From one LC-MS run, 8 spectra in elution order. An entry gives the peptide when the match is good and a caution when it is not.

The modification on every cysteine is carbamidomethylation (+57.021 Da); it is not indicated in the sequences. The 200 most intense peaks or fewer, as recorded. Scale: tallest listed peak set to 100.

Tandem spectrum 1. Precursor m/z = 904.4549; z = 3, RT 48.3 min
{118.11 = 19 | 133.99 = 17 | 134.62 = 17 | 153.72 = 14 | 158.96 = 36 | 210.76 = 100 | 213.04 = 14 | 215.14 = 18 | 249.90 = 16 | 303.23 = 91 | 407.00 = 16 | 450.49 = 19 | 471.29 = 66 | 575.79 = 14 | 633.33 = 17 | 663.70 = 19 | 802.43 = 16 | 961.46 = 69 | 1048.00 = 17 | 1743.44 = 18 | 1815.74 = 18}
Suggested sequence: TLVAYHEAGHALVGALM[Oxidation]PDYDPVQK
Match confidence: about even, 60%
Peak labels: 961.46 [y8] | 471.29 [y4] | 215.14 [b2] | 802.43 [b16^2] | 575.79 [b11^2]

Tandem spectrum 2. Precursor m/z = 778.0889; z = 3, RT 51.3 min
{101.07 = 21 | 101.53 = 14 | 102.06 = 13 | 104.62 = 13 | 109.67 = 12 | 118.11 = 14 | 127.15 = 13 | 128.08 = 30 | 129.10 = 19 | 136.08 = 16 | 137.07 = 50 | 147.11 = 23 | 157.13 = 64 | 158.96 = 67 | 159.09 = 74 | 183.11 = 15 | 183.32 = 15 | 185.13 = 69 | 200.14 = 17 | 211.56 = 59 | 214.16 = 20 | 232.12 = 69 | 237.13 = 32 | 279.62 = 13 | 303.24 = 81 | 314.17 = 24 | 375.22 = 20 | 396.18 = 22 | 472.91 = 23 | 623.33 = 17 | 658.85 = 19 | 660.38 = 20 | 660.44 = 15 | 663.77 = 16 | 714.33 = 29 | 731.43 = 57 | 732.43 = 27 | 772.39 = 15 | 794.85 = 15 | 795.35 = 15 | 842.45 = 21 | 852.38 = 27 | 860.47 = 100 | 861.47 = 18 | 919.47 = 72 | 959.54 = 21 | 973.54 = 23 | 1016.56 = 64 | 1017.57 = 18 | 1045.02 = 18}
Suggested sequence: ALEAPLHQLASNAGVEGSVIVEK
Match confidence: highly likely, 90%
Precursor error: +0.6 ppm
Taxon: Synechocystis sp.
Peak labels: 860.47 [b8] | 185.13 [b2] | 1016.56 [y10] | 157.13 [a2] | 731.43 [y7] | 732.43 [y7 13C] | 314.17 [b3] | 147.11 [y1] | 973.54 [b9] | 101.07 [imm(Q)] | 959.54 [y9] | 842.45 [b8-H2O] | 660.38 [int(PLHQLA)] | 375.22 [y3] | 129.10 [y1-H2O] | 658.85 [b13^2] | 861.47 [b8 13C] | 1017.57 [y10 13C] | 623.33 [b12^2] | 102.06 [imm(E)]

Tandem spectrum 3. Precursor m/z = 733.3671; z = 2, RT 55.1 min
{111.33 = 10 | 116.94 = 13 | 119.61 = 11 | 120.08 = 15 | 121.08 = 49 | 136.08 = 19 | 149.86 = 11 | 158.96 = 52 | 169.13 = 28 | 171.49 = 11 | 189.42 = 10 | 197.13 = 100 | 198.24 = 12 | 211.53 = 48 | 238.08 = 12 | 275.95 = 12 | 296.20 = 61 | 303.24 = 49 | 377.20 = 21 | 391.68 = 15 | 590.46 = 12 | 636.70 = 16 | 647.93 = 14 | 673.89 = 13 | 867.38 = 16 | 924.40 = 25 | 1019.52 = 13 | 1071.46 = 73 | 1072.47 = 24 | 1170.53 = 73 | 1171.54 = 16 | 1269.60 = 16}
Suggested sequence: VPVVFGCWTSASR
Match confidence: highly likely, 90%
Precursor error: +0.9 ppm
Taxon: Synechocystis sp.
Peak labels: 197.13 [b2] | 1170.53 [y10] | 1071.46 [y9] | 296.20 [b3] | 169.13 [a2] | 924.40 [y8] | 1072.47 [y9 13C] | 1171.54 [y10 13C] | 1269.60 [y11] | 867.38 [y7] | 120.08 [imm(F)]

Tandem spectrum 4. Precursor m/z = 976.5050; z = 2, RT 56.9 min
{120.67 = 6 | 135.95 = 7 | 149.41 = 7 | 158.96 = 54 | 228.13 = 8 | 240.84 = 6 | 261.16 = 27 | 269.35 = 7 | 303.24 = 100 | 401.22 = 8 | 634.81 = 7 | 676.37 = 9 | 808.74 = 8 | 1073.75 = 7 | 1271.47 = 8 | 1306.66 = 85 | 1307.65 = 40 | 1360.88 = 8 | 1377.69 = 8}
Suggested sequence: FLVQSAPTNNGFFSPAVR
Match confidence: about even, 60%
Peak labels: 1306.66 [y12] | 1307.65 [y12 13C] | 261.16 [b2] | 676.37 [y6] | 1377.69 [y13]

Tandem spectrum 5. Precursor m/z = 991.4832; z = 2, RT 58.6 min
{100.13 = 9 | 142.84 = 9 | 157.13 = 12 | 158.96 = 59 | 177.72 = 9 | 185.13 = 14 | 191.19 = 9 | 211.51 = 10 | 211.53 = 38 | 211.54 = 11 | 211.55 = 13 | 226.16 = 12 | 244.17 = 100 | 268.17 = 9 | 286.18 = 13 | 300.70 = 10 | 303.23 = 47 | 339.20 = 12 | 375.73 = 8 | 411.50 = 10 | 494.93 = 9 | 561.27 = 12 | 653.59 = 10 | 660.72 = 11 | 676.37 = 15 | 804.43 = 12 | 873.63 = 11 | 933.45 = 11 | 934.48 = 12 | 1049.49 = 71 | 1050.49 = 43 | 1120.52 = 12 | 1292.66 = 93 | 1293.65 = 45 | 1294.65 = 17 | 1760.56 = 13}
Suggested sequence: ALTADM[Oxidation]APVYEQFGLDPK
Match confidence: highly likely, 90%
Precursor error: +0.8 ppm
Taxon: Synechocystis sp.
Peak labels: 244.17 [y2] | 1292.66 [y11] | 1049.49 [b10] | 1050.49 [b10 13C] | 676.37 [y6] | 185.13 [b2] | 286.18 [b3] | 226.16 [y2-H2O] | 339.20 [b4-H2O] | 804.43 [y7] | 157.13 [a2] | 933.45 [y8] | 268.17 [b3-H2O]

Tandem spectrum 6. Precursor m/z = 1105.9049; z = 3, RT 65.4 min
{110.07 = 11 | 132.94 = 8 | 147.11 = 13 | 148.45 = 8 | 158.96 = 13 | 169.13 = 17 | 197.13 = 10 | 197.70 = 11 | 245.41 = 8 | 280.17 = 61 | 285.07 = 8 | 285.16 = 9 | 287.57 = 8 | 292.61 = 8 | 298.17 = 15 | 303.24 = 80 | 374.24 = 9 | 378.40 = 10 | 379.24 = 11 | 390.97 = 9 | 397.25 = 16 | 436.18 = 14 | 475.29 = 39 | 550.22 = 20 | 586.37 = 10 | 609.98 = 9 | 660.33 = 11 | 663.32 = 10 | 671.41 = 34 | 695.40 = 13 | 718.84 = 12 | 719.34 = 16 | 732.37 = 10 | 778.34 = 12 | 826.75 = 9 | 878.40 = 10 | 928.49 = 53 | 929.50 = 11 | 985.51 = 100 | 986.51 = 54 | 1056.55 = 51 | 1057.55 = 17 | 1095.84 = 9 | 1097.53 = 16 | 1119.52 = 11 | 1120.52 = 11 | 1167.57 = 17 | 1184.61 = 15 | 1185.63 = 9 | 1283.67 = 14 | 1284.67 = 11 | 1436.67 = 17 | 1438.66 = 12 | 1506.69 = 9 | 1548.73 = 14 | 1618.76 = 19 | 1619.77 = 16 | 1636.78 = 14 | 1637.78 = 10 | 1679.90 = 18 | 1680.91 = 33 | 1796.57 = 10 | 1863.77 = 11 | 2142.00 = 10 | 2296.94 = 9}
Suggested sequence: LGM[Oxidation]TQIFDQESGISIPVTVVQAGPCPVTQVK
Match confidence: highly likely, 90%
Precursor error: +1.2 ppm
Taxon: Synechocystis sp.
Peak labels: 985.51 [y9] | 280.17 [int(SIP-H2O)] | 986.51 [y9 13C] | 928.49 [y8] | 1056.55 [y10] | 475.29 [y4] | 671.41 [y6] | 1680.91 [y16 13C] | 1618.76 [b15-H2O] | 1679.90 [y16] | 1057.55 [y10 13C] | 1436.67 [b13] | 169.13 [int(PV-CO)] | 1167.57 [y11-NH3] | 397.25 [int(SIPV)] | 1619.77 [b15-H2O 13C] | 1184.61 [y11] | 298.17 [int(SIP)] | 1636.78 [b15] | 1283.67 [y12] | 147.11 [y1] | 660.33 [b6] | 1284.67 [y12 13C] | 1637.78 [b15 13C] | 197.13 [int(PV)] | 1506.69 [b14-NH3] | 374.24 [y3]

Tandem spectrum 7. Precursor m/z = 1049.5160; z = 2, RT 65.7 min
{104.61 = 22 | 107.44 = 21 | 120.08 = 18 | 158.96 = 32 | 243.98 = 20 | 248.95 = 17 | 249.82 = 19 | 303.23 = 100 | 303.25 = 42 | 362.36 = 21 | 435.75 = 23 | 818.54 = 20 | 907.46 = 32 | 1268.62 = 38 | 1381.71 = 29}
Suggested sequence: SPVDNGFLFDVASPTVYNR
Match confidence: about even, 60%
Peak labels: 1268.62 [y11] | 907.46 [y8] | 1381.71 [y12] | 120.08 [imm(F)]

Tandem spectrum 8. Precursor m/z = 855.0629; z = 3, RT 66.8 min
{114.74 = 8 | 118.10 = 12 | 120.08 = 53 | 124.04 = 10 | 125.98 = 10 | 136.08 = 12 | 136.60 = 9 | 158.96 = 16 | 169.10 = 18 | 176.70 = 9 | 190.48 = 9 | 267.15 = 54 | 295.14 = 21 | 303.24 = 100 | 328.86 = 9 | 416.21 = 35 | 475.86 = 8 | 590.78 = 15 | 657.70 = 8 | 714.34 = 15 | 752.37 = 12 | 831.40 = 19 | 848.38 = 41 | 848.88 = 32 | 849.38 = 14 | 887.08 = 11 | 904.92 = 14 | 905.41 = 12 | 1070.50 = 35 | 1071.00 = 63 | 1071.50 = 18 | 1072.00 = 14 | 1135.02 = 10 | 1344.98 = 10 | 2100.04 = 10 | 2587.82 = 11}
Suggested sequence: FFEPAYLFDEGSTIDWRPCGR
Match confidence: highly likely, 90%
Precursor error: +1.2 ppm
Taxon: Synechocystis sp.
Peak labels: 1071.00 [y18^2 13C] | 267.15 [a2] | 120.08 [imm(F)] | 848.38 [y14^2] | 1070.50 [y18^2] | 416.21 [y6^2] | 848.88 [y14^2 13C] | 295.14 [b2] | 831.40 [y6] | 169.10 [int(PA)] | 1071.50 [y18^2 13C2] | 849.38 [y14^2 13C2] | 1072.00 [y18^2 13C3] | 904.92 [y15^2] | 136.08 [imm(Y)] | 905.41 [y15^2 13C] | 1135.02 [y19^2]

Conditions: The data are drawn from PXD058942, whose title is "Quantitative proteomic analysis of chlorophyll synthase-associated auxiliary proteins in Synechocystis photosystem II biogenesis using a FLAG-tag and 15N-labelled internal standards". The sample was sourced from Synechocystis sp. PCC 6803. Thylakoid membranes solubilized with dodecyl-maltoside and glycol-diosgenin; anti-FLAG immunoaffinity purification of FLAG-ChlG; eluate spiked with 15N-labelled concatenated peptide standard; Lys-C/trypsin digestion; LC-MS/MS on Q Exactive HF. Experimental condition: strain: FLAG-ChlG/ΔchlG/ΔhliC; genotype: FLAG-tagged ChlG, chlG deletion, hliC knockout; material: thylakoid membranes; treatment: high light (300 µmol photons m-2 s-1); time: 2 h high light; medium: BG11; extract: anti-FLAG pulldown of FLAG-ChlG complexes. Proteins were proteolysed with trypsin. Spectrometer: Q Exactive HF.